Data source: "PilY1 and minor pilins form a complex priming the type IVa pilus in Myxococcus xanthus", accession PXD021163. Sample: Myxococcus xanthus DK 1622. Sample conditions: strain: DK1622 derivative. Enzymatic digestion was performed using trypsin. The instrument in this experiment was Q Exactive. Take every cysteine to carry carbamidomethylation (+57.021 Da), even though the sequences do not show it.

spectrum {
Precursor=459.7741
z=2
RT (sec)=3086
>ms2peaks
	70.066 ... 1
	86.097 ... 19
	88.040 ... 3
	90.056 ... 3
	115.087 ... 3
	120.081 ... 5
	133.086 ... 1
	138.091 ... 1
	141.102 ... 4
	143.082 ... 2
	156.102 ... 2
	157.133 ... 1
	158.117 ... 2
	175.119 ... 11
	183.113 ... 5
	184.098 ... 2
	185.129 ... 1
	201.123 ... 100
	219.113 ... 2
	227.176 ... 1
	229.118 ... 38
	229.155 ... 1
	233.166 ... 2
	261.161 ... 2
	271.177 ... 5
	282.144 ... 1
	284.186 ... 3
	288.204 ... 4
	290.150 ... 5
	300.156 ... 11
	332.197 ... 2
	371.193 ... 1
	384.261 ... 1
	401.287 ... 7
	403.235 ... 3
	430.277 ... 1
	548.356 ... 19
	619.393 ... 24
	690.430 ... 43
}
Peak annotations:
y1 +R: 175.12
y2 +I: 288.20
y3 +I: 401.29
y4 +F: 548.36
y5 +A: 619.39
y6 +A: 690.43
b2 +DL: 229.12
b3 +A: 300.16
b4 +A: 371.19
y2-NH3: 271.18
y3-NH3: 384.26
b3-H2O: 282.14
a1: 88.04
a2: 201.12
AA-CO internal: 115.09
AA internal: 143.08
LA-CO internal: 157.13
LA internal: 185.13
AF internal: 219.11
II internal: 227.18
FI-CO internal: 233.17
FI internal: 261.16
AAF internal: 290.15
AFI internal: 332.20
LAAF internal: 403.24
imm(L/I): 86.10
imm(F): 120.08
Top candidate: DLAAFIIR
Assignment confidence: very strong
Not ruled out: nothing close
Mods: none | Elemental formula: C43H71N11O11 | Calculated monoisotopic mass: 917.5335 Da | Precursor error: +0.2 ppm | From protein: NAD dependent epimerase/dehydratase family (MXAN_0533, Q1DEX1) | Location: 248-255 | Taxon: Myxococcus xanthus | Precursor neutral mass: 917.534 Da